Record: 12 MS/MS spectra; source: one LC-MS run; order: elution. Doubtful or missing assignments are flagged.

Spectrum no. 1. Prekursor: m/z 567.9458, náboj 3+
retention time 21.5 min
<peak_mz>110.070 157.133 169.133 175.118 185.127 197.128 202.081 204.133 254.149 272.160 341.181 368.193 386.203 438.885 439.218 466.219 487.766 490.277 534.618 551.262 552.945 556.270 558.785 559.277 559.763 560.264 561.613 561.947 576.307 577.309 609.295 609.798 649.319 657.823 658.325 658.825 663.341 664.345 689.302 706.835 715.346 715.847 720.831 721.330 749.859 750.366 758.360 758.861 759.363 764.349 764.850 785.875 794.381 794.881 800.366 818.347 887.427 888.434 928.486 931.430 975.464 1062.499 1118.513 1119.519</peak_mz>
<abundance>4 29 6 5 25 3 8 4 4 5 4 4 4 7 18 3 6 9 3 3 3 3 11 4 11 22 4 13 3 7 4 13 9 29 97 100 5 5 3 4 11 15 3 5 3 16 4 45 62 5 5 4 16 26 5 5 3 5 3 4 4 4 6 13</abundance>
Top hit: LASN(deam)PVGSSHSSGSSAVR via the M+1 peak [90%]
Modified residues: deamidation on N4; Formula: C68H113N23O28; Backbone bonds with an ion: 11 of 17; Stretches of unproven order: G7-S9, G13-V17
Matched peaks:
175.118,y1
576.307,y6
663.341,y7
750.366,y8
887.427,y9
1118.513,y12
559.763,y12(2+)
609.295,y13(2+)
657.823,y14(2+)
715.346,y15(2+)
758.861,y16(2+)
794.381,y17(2+)
185.127,b2
272.160,b3
559.277,y6-NH3
649.319,y14-NH3(2+)
254.149,b3-H2O
157.133,a2
561.613,precursor-H2O(3+)
341.181,int PVGS
110.070,H immonium
560.264,y12(2+) isotope
561.947,precursor-H2O(3+) isotope
577.309,y6 isotope
609.798,y13(2+) isotope
658.325,y14(2+) isotope
658.825,y14(2+) 2nd isotope
664.345,y7 isotope
715.847,y15(2+) isotope
759.363,y16(2+) isotope
794.881,y17(2+) isotope
888.434,y9 isotope
1119.519,y12 isotope

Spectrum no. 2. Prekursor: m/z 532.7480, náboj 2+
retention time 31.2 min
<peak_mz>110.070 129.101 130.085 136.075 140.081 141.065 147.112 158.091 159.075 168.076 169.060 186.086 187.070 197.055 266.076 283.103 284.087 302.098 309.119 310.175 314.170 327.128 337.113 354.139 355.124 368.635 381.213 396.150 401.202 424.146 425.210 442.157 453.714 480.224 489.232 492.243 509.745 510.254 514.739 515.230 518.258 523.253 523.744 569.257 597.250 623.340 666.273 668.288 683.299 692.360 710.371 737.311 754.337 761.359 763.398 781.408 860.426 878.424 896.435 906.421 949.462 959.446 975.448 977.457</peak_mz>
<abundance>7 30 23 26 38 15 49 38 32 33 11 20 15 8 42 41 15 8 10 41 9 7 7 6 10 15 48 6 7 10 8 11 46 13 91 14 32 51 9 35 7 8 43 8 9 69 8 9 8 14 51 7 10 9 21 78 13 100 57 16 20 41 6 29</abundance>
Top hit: N(-nh3)ADASLEAYK [75%]
Matched peaks:
147.112,y1
310.175,y2
381.213,y3
510.254,y4
623.340,y5
710.371,y6
781.408,y7
896.435,y8
169.060,b2
284.087,b3
355.124,b4
442.157,b5
129.101,y1-H2O
130.085,y1-NH3
492.243,y4-H2O
692.360,y6-H2O
763.398,y7-H2O
878.424,y8-H2O
949.462,y9-H2O
266.076,b3-H2O
337.113,b4-H2O
424.146,b5-H2O
666.273,b7-H2O
737.311,b8-H2O
141.065,a2
327.128,a4
523.744,precursor-H2O(2+)
159.075,int AS
187.070,int AD
314.170,int LEA
401.202,int ASLE
136.075,Y immonium

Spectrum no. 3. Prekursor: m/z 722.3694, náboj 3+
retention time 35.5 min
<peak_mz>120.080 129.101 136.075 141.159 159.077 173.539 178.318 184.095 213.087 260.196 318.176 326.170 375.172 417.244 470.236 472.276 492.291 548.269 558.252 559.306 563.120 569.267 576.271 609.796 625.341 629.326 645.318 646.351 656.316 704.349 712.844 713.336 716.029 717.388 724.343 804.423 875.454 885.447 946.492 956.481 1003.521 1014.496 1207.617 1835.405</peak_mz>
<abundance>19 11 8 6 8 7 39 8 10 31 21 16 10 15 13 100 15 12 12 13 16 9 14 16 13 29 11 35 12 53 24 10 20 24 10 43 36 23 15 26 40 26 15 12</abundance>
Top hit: ARAPSAASSSAGFGAASAGTAVGGGK via the M+1 peak [90%]
Modified residues: none; Formula: C89H146N30O33; Backbone bonds with an ion: 11 of 25; Stretches of unproven order: A1-A7, S8-A11, G19-A21, G23-K26
Matched peaks:
318.176,y4
417.244,y5
646.351,y8
717.388,y9
804.423,y10
875.454,y11
946.492,y12
1003.521,y13
1207.617,y15
625.341,b7
1014.496,b12
609.796,b14(2+)
645.318,b15(2+)
724.343,b17(2+)
129.101,y1-H2O
629.326,y8-NH3
470.236,b11-H2O(2+)
716.029,precursor-H2O(3+)
159.077,int SA
120.080,F immonium

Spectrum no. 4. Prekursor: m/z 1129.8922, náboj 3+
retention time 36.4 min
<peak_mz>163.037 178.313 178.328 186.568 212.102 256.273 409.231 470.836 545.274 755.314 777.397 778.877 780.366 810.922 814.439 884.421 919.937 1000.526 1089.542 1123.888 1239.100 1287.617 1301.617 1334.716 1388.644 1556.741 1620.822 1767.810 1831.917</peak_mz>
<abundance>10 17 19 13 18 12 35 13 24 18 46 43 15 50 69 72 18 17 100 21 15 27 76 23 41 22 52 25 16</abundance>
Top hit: LRTTSGPTPPPSAASQAPNPASPDPSQPAAEPHR [90%]
Modified residues: none; Formula: C144H227N45O50; Backbone bonds with an ion: 11 of 33; Cleavage: one end was not made by the enzyme; Stretches of unproven order: L1-T8, P10-A14, S15-Q16, P18-N19, P20-A21, P23-D24, P25-Q27, P28-E31, P32-R34
Matched peaks:
409.231,y3
777.397,y7
1089.542,y10
545.274,y10(2+)
1301.617,y12
1388.644,y13
1556.741,y15
778.877,y15(2+)
1767.810,y17
884.421,y17(2+)
919.937,y18(2+)
1239.100,y25(2+)
1287.617,y26(2+)
814.439,b8
1334.716,b14
1620.822,b17
810.922,b17(2+)
1831.917,b19
1000.526,b21(2+)
1123.888,precursor-H2O(3+)
212.102,int PN

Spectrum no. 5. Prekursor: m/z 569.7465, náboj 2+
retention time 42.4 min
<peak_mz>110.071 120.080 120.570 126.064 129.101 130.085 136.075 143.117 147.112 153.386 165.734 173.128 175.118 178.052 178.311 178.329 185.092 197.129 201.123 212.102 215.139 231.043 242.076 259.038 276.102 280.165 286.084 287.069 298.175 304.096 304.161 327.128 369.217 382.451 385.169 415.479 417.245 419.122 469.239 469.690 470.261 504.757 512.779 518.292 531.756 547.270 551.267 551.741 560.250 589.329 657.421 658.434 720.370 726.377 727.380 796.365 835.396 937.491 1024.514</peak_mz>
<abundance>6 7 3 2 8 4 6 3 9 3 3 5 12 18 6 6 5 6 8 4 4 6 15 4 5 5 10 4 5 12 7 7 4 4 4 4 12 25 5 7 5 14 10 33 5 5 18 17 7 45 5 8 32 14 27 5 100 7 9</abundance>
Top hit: GC(nem)DM(ox)ATLER via the M+2 peak [90%]
Modified residues: N-ethylmaleimide on C2 and oxidation on M4; Formula: C44H73N13O18S2; Backbone bonds with an ion: 6 of 8; Stretches of unproven order: G1-C2, D3-M4
Matched peaks:
175.118,y1
304.161,y2
417.245,y3
518.292,y4
589.329,y5
286.084,b2

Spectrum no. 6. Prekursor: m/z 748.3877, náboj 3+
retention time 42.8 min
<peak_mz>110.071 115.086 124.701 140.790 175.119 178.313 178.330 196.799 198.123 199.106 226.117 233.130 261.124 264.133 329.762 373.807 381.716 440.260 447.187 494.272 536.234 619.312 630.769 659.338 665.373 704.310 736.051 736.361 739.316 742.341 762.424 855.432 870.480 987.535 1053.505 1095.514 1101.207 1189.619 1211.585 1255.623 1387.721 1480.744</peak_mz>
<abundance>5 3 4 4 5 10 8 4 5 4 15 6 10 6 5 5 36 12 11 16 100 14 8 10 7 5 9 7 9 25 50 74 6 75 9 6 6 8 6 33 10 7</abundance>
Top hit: RQVDQDIPTTTPQPPQPPAR via the M+1 peak [90%]
Modified residues: none; Formula: C96H156N30O32; Backbone bonds with an ion: 8 of 19; Stretches of unproven order: R1-D6, P8-T9, P12-Q13, P15-Q16, P17-A19
Matched peaks:
175.119,y1
440.260,y4
665.373,y6
762.424,y7
381.716,y7(2+)
987.535,y9
494.272,y9(2+)
1189.619,y11
1387.721,y13
742.341,b6
855.432,b7
1255.623,b11
1480.744,b13
619.312,b11-H2O(2+)
198.123,int PQ-CO
199.106,int PT
226.117,int PQ

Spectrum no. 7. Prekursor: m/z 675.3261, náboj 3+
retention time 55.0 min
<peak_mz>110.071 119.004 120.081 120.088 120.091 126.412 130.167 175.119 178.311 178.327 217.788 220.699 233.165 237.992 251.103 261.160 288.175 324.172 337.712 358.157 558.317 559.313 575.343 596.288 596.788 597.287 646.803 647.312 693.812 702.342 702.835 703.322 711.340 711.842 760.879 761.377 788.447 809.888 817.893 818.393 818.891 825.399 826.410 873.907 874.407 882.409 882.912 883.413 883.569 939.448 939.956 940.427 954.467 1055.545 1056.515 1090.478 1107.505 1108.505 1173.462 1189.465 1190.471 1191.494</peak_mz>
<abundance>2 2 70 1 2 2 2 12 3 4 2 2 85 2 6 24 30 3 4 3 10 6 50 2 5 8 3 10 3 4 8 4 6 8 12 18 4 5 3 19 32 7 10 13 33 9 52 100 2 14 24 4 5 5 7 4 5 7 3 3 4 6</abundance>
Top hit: FLEDVQTHTQC(triox)VPFRR [90%]
Modified residues: trioxidation on C11; Formula: C87H134N26O28S; Backbone bonds with an ion: 8 of 15; Stretches of unproven order: F1-L2, D4-Q6, H8-Q10, P13-R15
Matched peaks:
175.119,y1
575.343,y4
288.175,y4(2+)
337.712,y5(2+)
825.399,y6
596.288,y9(2+)
646.803,y10(2+)
817.893,y13(2+)
882.409,y14(2+)
261.160,b2
558.317,y4-NH3
873.907,y14-NH3(2+)
233.165,a2
110.071,H immonium
120.081,F immonium

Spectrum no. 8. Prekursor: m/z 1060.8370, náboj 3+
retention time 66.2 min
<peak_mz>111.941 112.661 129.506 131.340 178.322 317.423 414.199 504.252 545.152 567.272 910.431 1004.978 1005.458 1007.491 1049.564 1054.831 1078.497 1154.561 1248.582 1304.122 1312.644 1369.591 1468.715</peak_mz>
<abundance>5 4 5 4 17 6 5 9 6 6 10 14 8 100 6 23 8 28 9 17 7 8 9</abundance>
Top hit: QEQ(deam)AVQTAFSHSAPTQSNLFPGQASSAFSR [20%]; else QEQAVQ(deam)TAFSHSAPTQSNLFPGQASSAFSR [20%]; else Q(deam)EQAVQTAFSHSAPTQSNLFPGQASSAFSR [10%]; else QEQAVQTAFSHSAPTQ(deam)SNLFPGQASSAFSR [5%]
Matched peaks for the leading candidate:
910.431,y9
1007.491,y10
504.252,y10(2+)
1154.561,y11
1468.715,y14
1248.582,y24(2+)
1312.644,y25(2+)
1304.122,y25-NH3(2+)
1369.591,b13-NH3
1004.978,b19-H2O(2+)
1005.458,b19-NH3(2+)
1078.497,b20-H2O(2+)
1054.831,precursor-H2O(3+)
414.199,int PTQS

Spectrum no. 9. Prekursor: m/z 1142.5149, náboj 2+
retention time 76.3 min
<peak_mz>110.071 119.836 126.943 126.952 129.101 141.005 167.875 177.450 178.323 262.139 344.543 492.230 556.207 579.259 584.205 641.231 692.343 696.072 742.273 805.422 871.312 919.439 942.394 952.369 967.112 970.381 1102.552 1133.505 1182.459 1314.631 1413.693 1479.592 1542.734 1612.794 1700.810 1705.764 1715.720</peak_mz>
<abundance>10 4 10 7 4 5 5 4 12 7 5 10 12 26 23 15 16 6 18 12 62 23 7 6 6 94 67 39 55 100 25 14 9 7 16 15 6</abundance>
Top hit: YN(-nh3)GEHGTEVPDPAELLSTEDK [70%]
Matched peaks:
262.139,y2
492.230,y4
579.259,y5
692.343,y6
805.422,y7
1102.552,y10
1314.631,y12
1413.693,y13
1542.734,y14
1700.810,y16
919.439,y17(2+)
584.205,b5
641.231,b6
742.273,b7
871.312,b8
970.381,b9
1182.459,b11
1479.592,b14
1705.764,b16
129.101,y1-H2O
952.369,b9-H2O
556.207,a5
942.394,a9
1133.505,precursor-H2O(2+)
110.071,H immonium

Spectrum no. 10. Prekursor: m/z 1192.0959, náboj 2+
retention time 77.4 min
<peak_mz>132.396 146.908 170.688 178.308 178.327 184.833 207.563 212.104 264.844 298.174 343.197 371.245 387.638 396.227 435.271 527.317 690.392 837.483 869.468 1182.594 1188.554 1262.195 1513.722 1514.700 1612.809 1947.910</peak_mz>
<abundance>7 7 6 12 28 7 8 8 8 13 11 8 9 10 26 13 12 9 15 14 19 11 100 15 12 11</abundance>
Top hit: ASALALQDVPEVNSGWHGDFIR via the M+1 peak [90%]
Modified residues: none; Formula: C106H160N30O33; Backbone bonds with an ion: 6 of 21; Stretches of unproven order: A1-L4, A5-L6, Q7-D8, P10-V12, N13-D19, F20-R22
Matched peaks:
435.271,y3
1188.554,y10
1513.722,y13
1612.809,y14
343.197,b4
527.317,b6
869.468,b9
1947.910,b19
212.104,b3-H2O
396.227,b5-H2O
1182.594,precursor-H2O(2+)

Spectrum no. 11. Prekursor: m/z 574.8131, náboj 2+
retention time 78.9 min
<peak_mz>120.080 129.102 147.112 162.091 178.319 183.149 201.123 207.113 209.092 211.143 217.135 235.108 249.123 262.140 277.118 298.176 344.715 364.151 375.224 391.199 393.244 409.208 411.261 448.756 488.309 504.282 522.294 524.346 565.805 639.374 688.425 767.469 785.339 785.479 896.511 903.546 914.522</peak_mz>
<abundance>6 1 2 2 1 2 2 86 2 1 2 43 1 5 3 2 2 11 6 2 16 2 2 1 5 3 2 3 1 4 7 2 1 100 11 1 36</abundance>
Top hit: SFEPLSLLDK [99%]
Modified residues: none; Formula: C53H85N11O17; Backbone bonds with an ion: 7 of 9; Cleavage: one end was not made by the enzyme; Stretches of unproven order: S1-F2, L5-S6
Matched peaks:
147.112,y1
262.140,y2
375.224,y3
488.309,y4
688.425,y6
344.715,y6(2+)
785.479,y7
393.244,y7(2+)
914.522,y8
235.108,b2
364.151,b3
129.102,y1-H2O
767.469,y7-H2O
896.511,y8-H2O
448.756,y8-H2O(2+)
522.294,y9-H2O(2+)
207.113,a2
565.805,precursor-H2O(2+)
183.149,int PL-CO
201.123,int LS
211.143,int PL
249.123,int FE-CO
277.118,int FE
298.176,int PLS
411.261,int PLSL
524.346,int PLSLL
639.374,int PLSLLD
120.080,F immonium

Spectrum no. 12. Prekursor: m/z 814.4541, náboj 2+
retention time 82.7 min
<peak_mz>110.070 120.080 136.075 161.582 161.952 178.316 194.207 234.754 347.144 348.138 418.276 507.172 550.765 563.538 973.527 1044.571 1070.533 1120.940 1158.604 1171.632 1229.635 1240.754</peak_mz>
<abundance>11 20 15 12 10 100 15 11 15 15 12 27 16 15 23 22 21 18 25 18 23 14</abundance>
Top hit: ATLLANALSDDALIAR [90%]
Modified residues: none; Formula: C70H122N20O24; Backbone bonds with an ion: 4 of 15; Cleavage: one end was not made by the enzyme; Stretches of unproven order: A1-L4, L8-R16
Matched peaks:
973.527,y9
1044.571,y10
1158.604,y11
1229.635,y12

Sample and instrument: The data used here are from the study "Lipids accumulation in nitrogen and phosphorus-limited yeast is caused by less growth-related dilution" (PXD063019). The study's record names Yarrowia lipolytica and Rhodotorula toruloides. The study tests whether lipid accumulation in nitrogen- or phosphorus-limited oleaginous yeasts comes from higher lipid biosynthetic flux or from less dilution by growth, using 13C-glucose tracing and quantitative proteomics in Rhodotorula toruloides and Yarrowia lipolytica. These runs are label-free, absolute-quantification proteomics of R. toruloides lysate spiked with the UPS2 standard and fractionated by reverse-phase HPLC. Conditions of this sample: strain: IFO0880; material: cells; method: label-free data-dependent acquisition, Orbitrap Fusion Lumos. The protease here was trypsin. Fragmentation | HCD.